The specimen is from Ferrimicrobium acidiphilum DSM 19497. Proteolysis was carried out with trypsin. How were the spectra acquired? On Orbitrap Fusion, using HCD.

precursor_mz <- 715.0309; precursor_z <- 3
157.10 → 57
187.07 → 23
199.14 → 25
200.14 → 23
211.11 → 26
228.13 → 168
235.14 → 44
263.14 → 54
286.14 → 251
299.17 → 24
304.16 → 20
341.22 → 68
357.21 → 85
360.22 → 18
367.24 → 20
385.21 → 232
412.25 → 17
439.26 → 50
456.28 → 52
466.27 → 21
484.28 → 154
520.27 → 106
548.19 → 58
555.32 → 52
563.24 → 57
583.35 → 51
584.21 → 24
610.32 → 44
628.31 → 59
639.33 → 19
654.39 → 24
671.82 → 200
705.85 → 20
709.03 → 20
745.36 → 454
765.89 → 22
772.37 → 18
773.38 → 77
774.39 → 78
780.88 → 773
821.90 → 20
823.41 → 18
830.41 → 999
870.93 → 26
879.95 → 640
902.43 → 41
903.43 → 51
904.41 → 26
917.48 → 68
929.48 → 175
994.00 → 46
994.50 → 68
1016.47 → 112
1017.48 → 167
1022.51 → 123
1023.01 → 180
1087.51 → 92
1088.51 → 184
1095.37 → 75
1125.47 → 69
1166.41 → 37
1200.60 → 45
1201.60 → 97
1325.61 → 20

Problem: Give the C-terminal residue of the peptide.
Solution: Glutamate, E.

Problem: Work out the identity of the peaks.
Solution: 304.16 -> y2 +RE; 520.27 -> y9^2+; 628.31 -> y11^2+ +TD; 671.82 -> y12^2+ +S; 745.36 -> y13^2+ +F; 780.88 -> y14^2+ +A; 830.41 -> y15^2+ +V; 879.95 -> y16^2+ +V; 929.48 -> y17^2+ +V; 994.00 -> y18^2+ +E; 1022.51 -> y19^2+ +G; 157.10 -> b2 +VG; 286.14 -> b3 +E; 385.21 -> b4 +V; 484.28 -> b5 +V; 583.35 -> b6 +V; 654.39 -> b7 +A; 823.41 -> y7-NH3; 1325.61 -> y12-NH3; 772.37 -> y14-NH3^2+; 821.90 -> y15-NH3^2+; 870.93 -> y16-H2O^2+; 466.27 -> b5-H2O; 357.21 -> a4; 456.28 -> a5; 709.03 -> p-H2O^3+; 187.07 -> int(GE); 199.14 -> int(VV); 994.50 -> y18^2+ isotope; 1023.01 -> y19^2+ isotope

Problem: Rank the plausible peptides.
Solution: VGEVVVAFSTDQAGPRPERE
Match confidence: 99%

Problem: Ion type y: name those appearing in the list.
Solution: y2, y9, y11, y12, y13, y14, y15, y16, y17, y18 and y19.